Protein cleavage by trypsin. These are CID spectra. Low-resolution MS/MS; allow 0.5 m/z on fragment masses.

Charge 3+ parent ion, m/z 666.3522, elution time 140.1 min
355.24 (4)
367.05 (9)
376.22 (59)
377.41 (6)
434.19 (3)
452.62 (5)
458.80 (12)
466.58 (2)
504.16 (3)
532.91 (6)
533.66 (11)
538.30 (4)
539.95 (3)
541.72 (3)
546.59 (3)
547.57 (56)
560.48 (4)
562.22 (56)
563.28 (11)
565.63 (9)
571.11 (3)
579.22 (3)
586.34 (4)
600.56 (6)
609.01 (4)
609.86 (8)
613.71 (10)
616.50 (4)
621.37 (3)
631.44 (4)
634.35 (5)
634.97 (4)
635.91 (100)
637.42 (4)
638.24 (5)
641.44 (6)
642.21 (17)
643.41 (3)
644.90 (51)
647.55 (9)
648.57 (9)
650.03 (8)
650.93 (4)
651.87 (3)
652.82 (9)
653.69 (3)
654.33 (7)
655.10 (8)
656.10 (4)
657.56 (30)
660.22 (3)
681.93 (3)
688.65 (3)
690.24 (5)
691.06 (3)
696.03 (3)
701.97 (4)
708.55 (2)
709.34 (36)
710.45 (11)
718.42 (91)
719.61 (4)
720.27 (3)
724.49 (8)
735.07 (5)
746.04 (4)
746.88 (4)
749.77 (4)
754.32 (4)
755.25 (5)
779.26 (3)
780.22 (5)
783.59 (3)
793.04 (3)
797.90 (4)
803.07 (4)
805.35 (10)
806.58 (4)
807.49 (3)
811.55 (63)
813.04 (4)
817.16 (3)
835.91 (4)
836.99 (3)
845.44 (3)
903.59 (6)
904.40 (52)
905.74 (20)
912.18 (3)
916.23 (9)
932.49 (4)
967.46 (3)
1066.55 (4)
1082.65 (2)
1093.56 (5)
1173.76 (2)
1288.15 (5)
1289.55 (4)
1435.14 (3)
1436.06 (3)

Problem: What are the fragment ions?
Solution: y1 at 376.22 | y2 at 562.22 | y3 at 709.34 | y7 at 1093.56 | y7^2 at 547.57 | b3 at 579.22 | b5 at 805.35 | b6 at 904.40 | b8^2 at 565.63 | b10^2 at 644.90 | b11^2 at 718.42 | b12^2 at 811.55 | b10-H2O^2 at 635.91 | y9-NH3^2 or y9-H2O^2 at 652.82 | y1 M+1 at 377.41 | y2 M+1 at 563.28 | y3 M+1 at 710.45

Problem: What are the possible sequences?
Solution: [+229.1629]-YGEPEVPESAFWK[+229.1629]
Match confidence: 99%

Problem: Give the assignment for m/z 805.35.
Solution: What appears at m/z 805.35 is b5, namely the first 5 residues (YGEPE), charge 1+.

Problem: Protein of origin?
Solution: Ryanodine receptor 2 (RYR2, Q92736, Homo sapiens), residues 4470 to 4482; the same sequence is also encoded elsewhere (other genes: 1).

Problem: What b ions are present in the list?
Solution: b3, b5, b6, b8, b10, b11 and b12.